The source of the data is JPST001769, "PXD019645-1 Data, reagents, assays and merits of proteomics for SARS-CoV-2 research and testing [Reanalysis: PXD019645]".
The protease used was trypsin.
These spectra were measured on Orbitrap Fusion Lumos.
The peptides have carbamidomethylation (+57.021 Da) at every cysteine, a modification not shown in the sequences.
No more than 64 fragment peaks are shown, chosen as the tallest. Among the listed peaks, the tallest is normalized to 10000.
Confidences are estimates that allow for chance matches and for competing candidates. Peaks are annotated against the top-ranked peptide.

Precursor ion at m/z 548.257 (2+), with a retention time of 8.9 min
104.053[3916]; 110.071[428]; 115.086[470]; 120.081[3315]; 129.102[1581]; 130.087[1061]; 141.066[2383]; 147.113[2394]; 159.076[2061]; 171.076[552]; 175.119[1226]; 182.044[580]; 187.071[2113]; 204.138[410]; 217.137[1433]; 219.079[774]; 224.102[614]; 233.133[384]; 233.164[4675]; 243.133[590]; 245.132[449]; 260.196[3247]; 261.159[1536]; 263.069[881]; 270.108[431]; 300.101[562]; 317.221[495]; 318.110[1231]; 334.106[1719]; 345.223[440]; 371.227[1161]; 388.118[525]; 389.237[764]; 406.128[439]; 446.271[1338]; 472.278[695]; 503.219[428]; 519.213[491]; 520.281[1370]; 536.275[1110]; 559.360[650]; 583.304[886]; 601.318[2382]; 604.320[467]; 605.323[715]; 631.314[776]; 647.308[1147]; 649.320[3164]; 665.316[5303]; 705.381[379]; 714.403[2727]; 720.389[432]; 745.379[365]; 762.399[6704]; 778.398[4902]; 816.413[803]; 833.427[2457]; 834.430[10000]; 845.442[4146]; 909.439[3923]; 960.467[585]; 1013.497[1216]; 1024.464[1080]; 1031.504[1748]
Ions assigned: 147.113 [y1 +K], 260.196 [y2 +L], 389.237 [y3 +E], 536.275 [y4 +M(+15.99)], 665.316 [y5 +E], 778.398 [y6 +L], 909.439 [y7 +M], 1024.464 [y8 +D], 187.071 [b2 +AD], 318.110 [b3 +M], 129.102 [y1-H2O], 130.087 [y1-NH3], 371.227 [y3-H2O], 472.278 [y4-CH4SO], 601.318 [y5-CH4SO], 647.308 [y5-H2O], 714.403 [y6-CH4SO], 845.442 [y7-CH4SO], 960.467 [y8-CH4SO], 300.101 [b3-H2O], 159.076 [a2], 388.118 [internal EM(+15.99)E-H2O], 406.128 [internal EM(+15.99)E], 519.213 [internal LEM(+15.99)E], 104.053 [immonium M]
Candidate: ADMLEM(+15.99)ELK
Chance of being right: 0.90
Close rivals: ADM(+15.99)LEMELK, probability 0.05
The peaks do not settle the modification site.
Monoisotopic mass: 1094.4988 Da; Share of listed intensity explained: 46%; Neutral mass: 1094.499 Da; Order taken from the database: none